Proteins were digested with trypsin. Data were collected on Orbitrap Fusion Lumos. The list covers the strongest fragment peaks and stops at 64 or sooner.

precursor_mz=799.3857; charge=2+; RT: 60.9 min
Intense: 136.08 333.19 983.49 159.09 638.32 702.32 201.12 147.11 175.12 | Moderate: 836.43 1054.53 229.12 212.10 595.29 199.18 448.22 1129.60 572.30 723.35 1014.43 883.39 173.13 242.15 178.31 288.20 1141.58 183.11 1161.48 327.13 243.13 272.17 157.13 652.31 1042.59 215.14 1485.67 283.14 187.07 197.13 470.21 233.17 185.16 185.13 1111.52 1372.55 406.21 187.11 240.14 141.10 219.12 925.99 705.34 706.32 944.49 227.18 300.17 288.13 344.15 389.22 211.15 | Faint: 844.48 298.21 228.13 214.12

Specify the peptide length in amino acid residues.
It has 13 residues.

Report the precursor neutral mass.
The calculation (m/z − 1.00728) × 2 returns 1596.757 Da.

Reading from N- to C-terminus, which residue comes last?
K = lysine.

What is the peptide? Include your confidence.
LNDNSAFLQFN(deam)WK
Conf.: confident

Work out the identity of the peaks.
- y1, 147.11
- y2, 333.19
- y3, 448.22
- y4, 595.29
- y5, 723.35
- y6, 836.43
- y7, 983.49
- y8, 1054.53
- y9, 1141.58
- b2, 228.13
- y5-NH3, 706.32
- internal FLQ, 389.22
- imm. W, 159.09

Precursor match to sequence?
m/z (calc) = 799.3859; error = -0.3 ppm.

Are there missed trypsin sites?
None.

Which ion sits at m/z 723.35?
You are looking at y5 at m/z 723.35, which corresponds to the last 5 residues (QFNWK), charge 1+.

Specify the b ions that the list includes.
b2.